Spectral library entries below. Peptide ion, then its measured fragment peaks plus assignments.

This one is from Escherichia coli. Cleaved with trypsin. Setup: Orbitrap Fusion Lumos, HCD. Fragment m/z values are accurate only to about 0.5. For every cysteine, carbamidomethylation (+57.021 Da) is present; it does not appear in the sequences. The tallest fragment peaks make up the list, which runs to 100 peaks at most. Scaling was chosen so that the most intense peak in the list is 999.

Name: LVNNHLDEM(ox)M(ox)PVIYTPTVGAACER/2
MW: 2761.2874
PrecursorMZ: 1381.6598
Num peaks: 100
136.12 85 imm Y
170.13 88
175.15 275 y1
178.18 139
185.21 93 a2
188.16 81
213.21 137 b2
223.20 76
228.98 100
251.20 72
252.13 135
277.32 68
304.25 80 y2
305.26 131
312.06 88
327.29 88 b3
338.12 69
348.11 188
349.16 105
365.20 96
366.23 310
441.24 115 b4
447.26 96
464.16 152 y3
465.26 87
479.30 154
480.20 111
495.27 90
516.28 67
518.16 72 y4-NH3
533.27 243
534.29 158
535.21 170 y4
550.32 608 a5
551.30 216
560.30 98 b5-H2O
561.27 134 b5-NH3
575.18 68
577.32 88
578.28 687 b5
579.25 228 b5+i
580.35 69
592.38 88
594.30 94
606.23 130 y5
646.33 226
647.32 106
663.28 744 y6
664.33 251 y6+i
665.33 66
674.32 115 b6-NH3
675.31 74
691.33 415 b6
692.35 172 b6+i
693.36 85
704.35 97
715.35 66
723.28 80
762.32 166 y7
763.40 66 y7+i
789.40 176 b7-NH3
806.40 468 b7
807.32 212 b7+i
907.53 89
917.33 73 b8-H2O
918.41 109 b8-NH3
935.42 275 b8
936.51 185 b8+i
943.44 143
944.42 67
960.40 999 y9
961.42 658 y9+i
962.43 166
1001.44 89
1017.43 146
1018.51 248
1019.43 127
1061.44 476 y10
1062.46 215 y10+i
1063.48 91
1082.49 107 b9
1083.44 75 b9+i
1085.43 68
1097.69 101
1101.50 115
1165.55 137
1166.54 88
1224.51 464 y11
1225.47 439 y11+i
1226.60 127
1309.11 89
1317.80 240
1318.58 133
1337.57 237 y12
1338.57 250
1350.01 79
1533.71 329 y14
1534.73 322 y14+i
1535.77 133
1616.79 77
Estimated confidence: highly likely, 90%

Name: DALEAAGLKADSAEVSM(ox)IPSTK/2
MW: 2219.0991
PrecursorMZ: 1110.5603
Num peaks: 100
129.15 198 y1-H2O
136.18 66
147.20 70 y1
175.24 95
183.18 53
185.23 99
187.23 155 b2
200.22 55
201.22 59
213.20 52
218.20 54
228.23 56
229.20 70
230.25 82 y2-H2O
235.19 55
243.21 103
244.21 65
245.16 60
248.19 148 y2
255.20 52
258.18 62
262.23 53
268.18 111
286.23 71
298.21 54
300.23 225 b3
301.17 53
312.19 52
314.19 147
315.21 58
316.25 120
317.21 57
325.27 53
326.22 58
333.24 115
335.25 92 y3
340.29 58
342.23 95
357.21 53
368.32 60
369.27 58
385.27 76
387.18 60
405.18 60
411.23 70 b4-H2O
413.25 72
414.28 170 y4-H2O
428.26 69
429.24 157 b4
430.25 50 b4+i
432.31 999 y4
433.26 198 y4+i
442.27 65
446.32 93
455.26 59
457.28 52
462.29 307
463.30 92
465.24 51
472.23 61 a5
482.23 69 b5-H2O
497.28 59
500.21 107 b5
501.25 50
515.26 54
545.33 96 y5
553.36 52 b6-H2O
557.29 58
559.32 74
571.37 74 b6
573.18 55
583.35 52 y11^2
602.31 56
615.35 53
622.28 89
628.30 155 b7
629.29 60 b7+i
630.33 50
672.13 59
701.33 61
715.42 79
741.37 78 b8
742.35 51
743.41 137
772.40 53
779.37 78 y7
818.40 63
819.43 51
891.41 50
940.44 67
1046.51 286
1047.51 303
1048.57 52
1051.49 98
1078.83 72
1079.64 75
1102.62 61
1278.60 71
1342.56 57
1343.56 59
Estimated confidence: almost certain, 99%

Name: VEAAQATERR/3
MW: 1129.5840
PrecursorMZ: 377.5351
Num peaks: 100
110.20 178
112.17 175
115.17 181
129.21 342
130.17 110
143.10 227
147.14 112
155.03 199
156.04 81
157.17 80
166.17 212
173.09 202
175.09 847 y1
176.15 72
183.11 248
185.21 69
187.16 399
197.17 78
200.16 171
201.10 838 a2
201.94 163
209.16 87
212.18 79
226.11 103
229.15 195 b2
240.21 97
254.20 127
266.02 115
269.10 76
271.16 206
272.27 141
281.10 138
283.01 122
284.11 98
287.07 66
289.23 75
296.08 80
297.08 100
298.99 148
300.09 87
303.17 189
304.20 91
308.21 70
313.15 98
314.14 213
315.12 100
316.98 141 y5^2
331.25 167 y2
332.26 108
333.20 83
334.18 71
340.93 85
341.93 123
349.13 121
349.98 90
351.13 70
354.41 133
358.98 286
360.01 213
361.07 128
363.28 171
371.29 90 b4
372.20 240
380.82 177 y6^2
382.12 77
383.20 92
385.44 68
395.12 106
396.03 95
398.46 64
399.94 64
407.97 70
416.32 445 y7^2
425.37 68
443.14 220
451.91 999 y8^2
452.89 114
458.27 216
476.24 111
501.26 69
507.41 250
516.45 535 y9^2
517.39 107
544.20 221
554.19 72
561.33 73 y4
572.37 105
615.28 444
616.26 163
632.29 164 y5
633.40 66 y5+i
656.28 156
657.25 79
726.37 148
727.33 84
743.31 187
744.23 68
746.37 80
814.42 99
875.42 86
Estimated confidence: almost certain, 99%

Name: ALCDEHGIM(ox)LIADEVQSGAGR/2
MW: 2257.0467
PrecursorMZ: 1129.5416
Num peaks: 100
110.30 192
129.20 205
133.16 156
136.18 319
152.05 149
169.19 384
173.18 246
175.13 625 y1
195.18 170
197.19 189
201.20 286
212.19 164
226.24 160
230.15 232
242.21 188
258.17 333
259.27 249
266.15 164
275.21 147
276.17 147
284.30 264
296.30 204
311.22 199
312.21 158
315.23 193
327.26 160 b3-H2O
329.27 156
331.19 164
337.29 157
338.21 999
339.23 294
348.21 236
349.23 163
357.13 202
359.21 461
367.23 175
369.24 158
370.26 177
374.26 173
382.22 181
392.20 148
402.22 178
410.30 212
416.20 195
447.22 170 y5
453.26 166
473.29 149
474.23 162
475.28 208
483.31 148
485.33 191
486.29 198
514.34 150
528.25 148
543.26 146
545.25 366
575.34 213 y6
599.28 231
603.28 149
616.28 401
617.18 156
630.28 151
674.33 226 y7
687.31 147
698.31 226 a6
701.41 269
726.40 187 b6
763.34 218
773.35 153
783.34 322 b7
801.42 185
802.43 145
803.44 349 y8
804.41 171 y8+i
830.49 249
831.37 200
868.51 204 a8
869.49 347
896.38 201 b8
918.53 144 y9
989.39 351 y10
990.56 245 y10+i
1037.50 236 y19^2
1038.53 166
1090.45 267
1097.24 320
1098.17 361
1102.53 236 y11
1105.56 172
1106.60 184
1215.58 163 y12
1269.58 153 b11
1298.60 257
1299.63 226
1303.51 210
1325.61 187
1326.60 280
1463.73 178
1468.74 196
1469.72 193
Estimated confidence: highly likely, 90%